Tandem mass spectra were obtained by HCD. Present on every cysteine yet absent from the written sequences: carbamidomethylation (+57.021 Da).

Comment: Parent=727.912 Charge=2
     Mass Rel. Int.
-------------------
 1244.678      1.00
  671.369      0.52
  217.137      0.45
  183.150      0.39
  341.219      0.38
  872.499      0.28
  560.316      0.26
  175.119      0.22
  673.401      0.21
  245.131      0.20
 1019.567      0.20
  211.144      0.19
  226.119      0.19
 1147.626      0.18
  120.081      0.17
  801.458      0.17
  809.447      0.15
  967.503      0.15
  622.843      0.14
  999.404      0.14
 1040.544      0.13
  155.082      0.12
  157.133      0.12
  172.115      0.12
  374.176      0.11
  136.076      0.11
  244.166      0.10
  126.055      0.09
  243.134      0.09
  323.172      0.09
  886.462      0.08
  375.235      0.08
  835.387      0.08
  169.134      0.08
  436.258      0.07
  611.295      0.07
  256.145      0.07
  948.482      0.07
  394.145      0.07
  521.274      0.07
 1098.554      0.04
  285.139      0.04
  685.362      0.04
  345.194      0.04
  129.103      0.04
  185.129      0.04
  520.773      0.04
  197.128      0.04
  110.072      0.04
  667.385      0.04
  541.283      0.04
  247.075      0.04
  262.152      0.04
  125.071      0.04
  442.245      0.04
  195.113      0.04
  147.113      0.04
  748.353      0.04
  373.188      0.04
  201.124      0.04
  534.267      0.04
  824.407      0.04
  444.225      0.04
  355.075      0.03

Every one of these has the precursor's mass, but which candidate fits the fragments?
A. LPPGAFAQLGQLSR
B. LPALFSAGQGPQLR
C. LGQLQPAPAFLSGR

Candidate A. Compare the matched b and y ions: 14 for A, 5 for B and 2 for C.

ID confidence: confident
Peak annotations: 175.119 y1, 262.152 y2, 375.235 y3, 560.316 y5, 673.401 y6, 801.458 y7, 872.499 y8, 1019.567 y9, 1147.626 y11, 1244.678 y12, 622.843 y12++, 671.369 y13++, 211.144 b2, 436.258 b5, 183.150 a2, 155.082 int. PG, 195.113 int. PP, 201.124 int. LS, 226.119 int. PGA, 323.172 int. PPGA, 373.188 int. PGAF, 444.225 int. PGAFA, 541.283 int. PPGAFA, 120.081 Imm-F